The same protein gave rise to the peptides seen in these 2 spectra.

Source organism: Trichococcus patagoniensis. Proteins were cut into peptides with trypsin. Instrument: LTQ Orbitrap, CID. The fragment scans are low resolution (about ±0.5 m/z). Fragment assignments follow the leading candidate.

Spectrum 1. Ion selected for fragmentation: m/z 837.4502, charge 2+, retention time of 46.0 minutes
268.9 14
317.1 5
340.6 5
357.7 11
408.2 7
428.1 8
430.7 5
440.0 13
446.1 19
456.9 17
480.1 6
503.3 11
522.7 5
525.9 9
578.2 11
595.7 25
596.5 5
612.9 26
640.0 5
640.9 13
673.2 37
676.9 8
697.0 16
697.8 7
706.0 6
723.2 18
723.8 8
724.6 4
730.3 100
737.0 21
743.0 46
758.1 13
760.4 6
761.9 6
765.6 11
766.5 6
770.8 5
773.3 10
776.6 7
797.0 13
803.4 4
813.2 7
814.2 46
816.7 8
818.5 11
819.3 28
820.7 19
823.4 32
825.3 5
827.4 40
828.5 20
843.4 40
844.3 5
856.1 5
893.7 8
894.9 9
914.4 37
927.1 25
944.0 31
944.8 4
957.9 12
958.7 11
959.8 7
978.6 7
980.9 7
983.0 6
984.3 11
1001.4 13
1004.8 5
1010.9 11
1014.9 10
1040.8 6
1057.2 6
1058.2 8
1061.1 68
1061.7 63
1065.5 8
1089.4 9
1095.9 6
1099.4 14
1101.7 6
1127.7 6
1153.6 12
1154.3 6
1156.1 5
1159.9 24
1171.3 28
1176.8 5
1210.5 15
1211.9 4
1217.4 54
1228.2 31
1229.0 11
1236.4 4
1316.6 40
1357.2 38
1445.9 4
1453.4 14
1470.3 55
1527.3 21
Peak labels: {"317.1": "y3 +IGK", "446.1": "y4 +E", "673.2": "y7 +GLG", "730.3": "y8 +G", "843.4": "y9 +L", "914.4": "y10 +A", "1217.4": "y13 +GVF", "1316.6": "y14 +V", "723.2": "y15 2+ +E", "357.7": "b3 +NNE", "456.9": "b4 +V", "612.9": "b6 +GV", "944.0": "b9 +FAL", "1001.4": "b10 +G", "1058.2": "b11 +G", "1171.3": "b12 +L", "1228.2": "b13 +G", "1357.2": "b14 +E", "1470.3": "b15 +I", "428.1": "y4-H2O", "825.3": "y9-H2O", "440.0": "b4-NH3", "743.0": "b7-NH3", "813.2": "b8-H2O", "814.2": "b8-NH3", "927.1": "b9-NH3", "984.3": "b10-NH3", "1154.3": "b12-NH3", "1453.4": "b15-NH3", "844.3": "y9 M+1", "944.8": "b9 M+1"}
Best hit: NNEVGVFALGGLGEIGK
P(correct): 99%
Could also be: -

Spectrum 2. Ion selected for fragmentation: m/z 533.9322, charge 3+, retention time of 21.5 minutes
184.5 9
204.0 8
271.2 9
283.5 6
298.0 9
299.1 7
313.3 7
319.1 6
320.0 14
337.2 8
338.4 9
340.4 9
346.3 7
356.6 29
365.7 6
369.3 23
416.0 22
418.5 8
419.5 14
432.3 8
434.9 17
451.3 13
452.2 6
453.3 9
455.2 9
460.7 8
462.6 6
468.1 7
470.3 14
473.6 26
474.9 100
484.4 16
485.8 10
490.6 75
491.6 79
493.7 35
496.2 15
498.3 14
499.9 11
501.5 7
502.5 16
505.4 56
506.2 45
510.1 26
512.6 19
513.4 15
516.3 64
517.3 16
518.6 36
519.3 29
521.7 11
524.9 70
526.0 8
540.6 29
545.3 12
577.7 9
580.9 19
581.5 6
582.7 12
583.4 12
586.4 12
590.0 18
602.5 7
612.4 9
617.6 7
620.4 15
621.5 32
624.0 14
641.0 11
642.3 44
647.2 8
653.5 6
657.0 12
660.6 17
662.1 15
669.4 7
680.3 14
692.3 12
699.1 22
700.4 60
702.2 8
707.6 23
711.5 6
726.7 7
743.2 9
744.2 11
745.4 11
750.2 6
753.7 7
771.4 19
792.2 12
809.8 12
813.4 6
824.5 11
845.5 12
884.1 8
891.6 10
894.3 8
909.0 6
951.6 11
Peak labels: {"204.0": "y2 +GK", "319.1": "y3 +D", "581.5": "y5 +YV", "680.3": "y6 +V", "455.2": "y8 2+ +ND", "490.6": "y9 2+ +A", "519.3": "b5", "620.4": "b6 +T", "346.3": "b7 2+ +A", "460.7": "b9 2+ +ND", "699.1": "b13 2+", "337.2": "b7-H2O 2+"}
Best hit: RAGSFTANDVYVDGK
P(correct): 95%
Could also be: -

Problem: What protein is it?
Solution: Ribonuclease J (rnj, A0A2T5IRA8).

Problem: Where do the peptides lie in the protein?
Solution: NNEVGVFALGGLGEIGK (7-23), RAGSFTANDVYVDGK (433-447).

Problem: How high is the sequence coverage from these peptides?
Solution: Coverage = 32/558 residues = 6%.